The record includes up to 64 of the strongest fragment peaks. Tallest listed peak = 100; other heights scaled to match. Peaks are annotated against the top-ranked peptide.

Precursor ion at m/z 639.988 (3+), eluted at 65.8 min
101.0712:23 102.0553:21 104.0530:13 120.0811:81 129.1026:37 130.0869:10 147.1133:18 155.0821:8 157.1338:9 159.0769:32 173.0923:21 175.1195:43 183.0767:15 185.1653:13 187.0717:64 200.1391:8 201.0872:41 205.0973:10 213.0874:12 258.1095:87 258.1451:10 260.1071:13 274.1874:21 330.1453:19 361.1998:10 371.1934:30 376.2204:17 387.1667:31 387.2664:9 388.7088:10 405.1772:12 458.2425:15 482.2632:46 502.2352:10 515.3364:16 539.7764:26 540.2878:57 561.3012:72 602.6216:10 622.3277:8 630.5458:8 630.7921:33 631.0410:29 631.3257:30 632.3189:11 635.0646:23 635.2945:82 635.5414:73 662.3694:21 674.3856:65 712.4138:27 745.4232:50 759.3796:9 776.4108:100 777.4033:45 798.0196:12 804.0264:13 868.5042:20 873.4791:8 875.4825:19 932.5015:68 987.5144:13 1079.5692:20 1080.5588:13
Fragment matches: y1 +K (147.1133), y3 +TQ (376.2204), y5 +GQ (561.3012), y6 +L (674.3856), y7 +A (745.4232), y8 +Q (873.4791), b2 +DA (187.0717), b3 +A (258.1095), b4 +L (371.1934), b5 +M (502.2352), y1-18 (129.1026), y1-17 (130.0869), y2-17 (258.1451), a2 (159.0769), imm. Q (101.0712), imm. E (102.0553), imm. M (104.0530)
ID: DAALMQATENQALGQTQK (prob. 0.99)
Formula: C78H132N24O30S | Monoisotopic mass: 1916.9262 Da | Explained intensity: 32% | Backbone bonds with an ion: 10 of 17
Probable second peptide in the scan: EAFGVNM[Oxidation]QIVR, 2+, precursor 640.33. Ions: y1 (175.1195), b2 (201.0872), y2 (274.1874), b4 (405.1772), y5 (662.3694), y6 (776.4108), y7 (875.4825), y8 (932.5015), y9 (1079.5692)

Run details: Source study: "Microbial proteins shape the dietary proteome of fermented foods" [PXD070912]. Recorded for this sample: material: tempeh; extract: SDS lysate, S-Trap tryptic peptides. Enzyme used for proteolysis: trypsin. Fragmentation was carried out by HCD, with Orbitrap Exploris 480 as the instrument.